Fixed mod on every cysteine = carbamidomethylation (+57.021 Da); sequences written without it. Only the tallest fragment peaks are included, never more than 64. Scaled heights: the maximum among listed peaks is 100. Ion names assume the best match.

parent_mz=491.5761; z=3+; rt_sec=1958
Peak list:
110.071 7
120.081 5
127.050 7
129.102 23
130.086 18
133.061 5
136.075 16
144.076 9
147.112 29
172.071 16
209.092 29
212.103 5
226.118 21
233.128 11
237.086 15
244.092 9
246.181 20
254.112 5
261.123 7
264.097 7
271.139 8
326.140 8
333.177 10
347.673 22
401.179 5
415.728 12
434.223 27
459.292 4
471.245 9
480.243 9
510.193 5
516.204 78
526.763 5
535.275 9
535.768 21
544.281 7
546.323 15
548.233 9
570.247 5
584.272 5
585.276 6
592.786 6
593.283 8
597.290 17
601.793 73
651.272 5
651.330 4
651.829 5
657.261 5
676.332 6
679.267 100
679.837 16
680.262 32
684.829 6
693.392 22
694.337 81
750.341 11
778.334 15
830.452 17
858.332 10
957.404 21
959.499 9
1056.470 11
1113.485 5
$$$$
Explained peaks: y1 +K at 147.112; y2 +V at 246.181; y4 +NV at 459.292; y5 +S at 546.323; y6 +F at 693.392; y7 +H at 830.452; y7++ at 415.728; y8 +E at 959.499; y9++ +Q at 544.281; y10++ +D at 601.793; y11++ +V at 651.330; y12++ +G at 679.837; b2 +NG at 172.071; b3 +V at 271.139; y1-H2O at 129.102; y1-NH3 at 130.086; y8-H2O++ at 471.245; y9-H2O++ at 535.275; y9-NH3++ at 535.768; y10-H2O++ at 592.786; y10-NH3++ at 593.283; b3-NH3 at 254.112; a2 at 144.076; int(DQEH) at 510.193; immonium H at 110.071; immonium F at 120.081; y11++ iso1 at 651.829
Call: NGVDQEHFSNVVK - 99%
Chemical formula: C63H97N19O22 | Calculated mass: 1471.7056 Da | Error: +0.6 ppm | Share of listed intensity explained: 37% | Source protein: Tropomodulin-3 (TMOD3, Q9NYL9) | Residues: 157-169
Further peaks fit a co-eluting peptide: DREDYVPYTGEK/3 at m/z 491.23, with y3 at 333.177; b3 at 401.179; y4 at 434.223; b4 at 516.204; y5 at 597.290; b5 at 679.267; y6 at 694.337; b6 at 778.334

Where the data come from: Taxon: Homo sapiens. The data were collected using HCD fragmentation.